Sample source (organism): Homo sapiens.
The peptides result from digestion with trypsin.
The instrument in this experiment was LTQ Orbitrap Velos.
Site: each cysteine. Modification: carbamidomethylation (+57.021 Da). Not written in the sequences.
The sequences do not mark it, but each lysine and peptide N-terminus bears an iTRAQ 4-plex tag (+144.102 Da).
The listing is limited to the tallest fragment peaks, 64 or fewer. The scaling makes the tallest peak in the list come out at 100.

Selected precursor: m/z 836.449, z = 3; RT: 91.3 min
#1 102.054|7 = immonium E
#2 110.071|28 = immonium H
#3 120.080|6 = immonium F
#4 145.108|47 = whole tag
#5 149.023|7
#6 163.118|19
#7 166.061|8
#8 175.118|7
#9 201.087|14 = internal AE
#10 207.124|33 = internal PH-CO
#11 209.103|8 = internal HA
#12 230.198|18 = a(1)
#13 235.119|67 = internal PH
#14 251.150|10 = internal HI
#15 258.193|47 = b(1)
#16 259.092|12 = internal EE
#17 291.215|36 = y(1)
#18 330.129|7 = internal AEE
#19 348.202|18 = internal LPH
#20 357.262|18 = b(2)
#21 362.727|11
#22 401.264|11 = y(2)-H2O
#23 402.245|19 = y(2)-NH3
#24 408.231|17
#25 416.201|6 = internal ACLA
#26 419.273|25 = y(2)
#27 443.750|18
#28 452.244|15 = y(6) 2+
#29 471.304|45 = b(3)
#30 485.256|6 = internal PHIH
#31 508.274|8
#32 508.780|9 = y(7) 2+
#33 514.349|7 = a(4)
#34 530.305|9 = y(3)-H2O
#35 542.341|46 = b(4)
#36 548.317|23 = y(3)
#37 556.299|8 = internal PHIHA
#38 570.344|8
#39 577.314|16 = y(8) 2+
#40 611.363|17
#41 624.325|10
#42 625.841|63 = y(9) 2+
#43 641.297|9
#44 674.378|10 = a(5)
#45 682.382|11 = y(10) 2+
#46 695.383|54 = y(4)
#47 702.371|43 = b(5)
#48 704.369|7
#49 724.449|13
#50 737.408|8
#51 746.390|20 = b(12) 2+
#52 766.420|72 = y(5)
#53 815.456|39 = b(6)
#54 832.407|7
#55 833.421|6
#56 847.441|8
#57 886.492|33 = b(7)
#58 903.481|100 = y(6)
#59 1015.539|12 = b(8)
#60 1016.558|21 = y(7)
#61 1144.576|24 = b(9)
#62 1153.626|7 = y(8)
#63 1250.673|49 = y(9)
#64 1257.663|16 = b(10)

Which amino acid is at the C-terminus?
K (lysine).

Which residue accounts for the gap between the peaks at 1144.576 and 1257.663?
The gap amounts to 113.087; the matching residue is leucine or isoleucine (L/I) at residue mass 113.084.

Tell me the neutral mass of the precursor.
2506.325 Da, which is the difference m/z − 1.00728 multiplied by 3.

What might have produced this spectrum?
LVNACLAEELPHIHAFEQK (0.99)

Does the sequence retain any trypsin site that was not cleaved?
It has none.

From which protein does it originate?
BolA-like protein 2 (BOLA2, Q9H3K6), residues 55 to 73.

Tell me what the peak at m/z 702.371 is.
m/z 702.371 corresponds to b(5), i.e. the first 5 residues (LVNAC), charge 1+.